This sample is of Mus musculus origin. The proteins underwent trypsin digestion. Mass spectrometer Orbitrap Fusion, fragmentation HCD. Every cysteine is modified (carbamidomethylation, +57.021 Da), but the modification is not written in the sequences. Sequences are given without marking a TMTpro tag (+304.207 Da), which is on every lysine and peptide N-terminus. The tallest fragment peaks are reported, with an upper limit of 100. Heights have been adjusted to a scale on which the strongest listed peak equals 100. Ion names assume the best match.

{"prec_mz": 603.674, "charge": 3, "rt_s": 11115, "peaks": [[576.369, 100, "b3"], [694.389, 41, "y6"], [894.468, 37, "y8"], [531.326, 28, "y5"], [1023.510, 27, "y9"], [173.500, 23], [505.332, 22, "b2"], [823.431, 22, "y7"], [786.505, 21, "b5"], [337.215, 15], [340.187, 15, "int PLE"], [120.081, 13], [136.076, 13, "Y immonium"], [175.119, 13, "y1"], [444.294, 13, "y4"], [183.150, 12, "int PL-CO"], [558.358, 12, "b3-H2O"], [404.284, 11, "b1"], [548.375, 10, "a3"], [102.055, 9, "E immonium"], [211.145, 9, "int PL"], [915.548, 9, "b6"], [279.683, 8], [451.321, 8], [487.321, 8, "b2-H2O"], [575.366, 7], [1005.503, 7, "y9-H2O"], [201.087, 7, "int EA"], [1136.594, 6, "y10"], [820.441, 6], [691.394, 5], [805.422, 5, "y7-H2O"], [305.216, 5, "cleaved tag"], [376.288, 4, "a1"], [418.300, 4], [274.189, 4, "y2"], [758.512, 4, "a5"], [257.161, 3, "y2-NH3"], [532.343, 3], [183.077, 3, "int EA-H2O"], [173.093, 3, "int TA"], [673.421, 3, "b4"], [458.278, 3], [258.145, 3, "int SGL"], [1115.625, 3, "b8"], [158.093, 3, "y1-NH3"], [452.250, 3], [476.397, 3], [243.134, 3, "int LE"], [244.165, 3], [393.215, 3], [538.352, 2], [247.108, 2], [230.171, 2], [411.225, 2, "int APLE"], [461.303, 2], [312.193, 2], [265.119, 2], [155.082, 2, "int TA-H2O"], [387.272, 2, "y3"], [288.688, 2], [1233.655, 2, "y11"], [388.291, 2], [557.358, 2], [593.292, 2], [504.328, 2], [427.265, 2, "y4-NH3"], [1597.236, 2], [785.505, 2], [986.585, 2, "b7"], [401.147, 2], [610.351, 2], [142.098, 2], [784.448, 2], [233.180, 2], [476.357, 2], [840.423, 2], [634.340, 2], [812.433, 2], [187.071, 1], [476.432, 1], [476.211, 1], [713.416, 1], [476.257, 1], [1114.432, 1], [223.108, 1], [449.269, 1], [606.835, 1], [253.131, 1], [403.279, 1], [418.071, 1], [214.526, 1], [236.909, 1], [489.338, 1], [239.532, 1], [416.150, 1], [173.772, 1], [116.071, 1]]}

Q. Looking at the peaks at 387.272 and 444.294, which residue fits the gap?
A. The interval measures 57.022 and matches glycine (G), residue mass 57.021.

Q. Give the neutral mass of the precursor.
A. Neutral mass = 3 × (m/z − 1.00728) = 1808.000 Da.

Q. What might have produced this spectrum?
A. VTAPLEAEYSGLVR (99%)

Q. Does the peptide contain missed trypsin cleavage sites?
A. No site was missed.

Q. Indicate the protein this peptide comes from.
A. Integrin alpha-5 (Itga5, P11688), residues 698 to 711.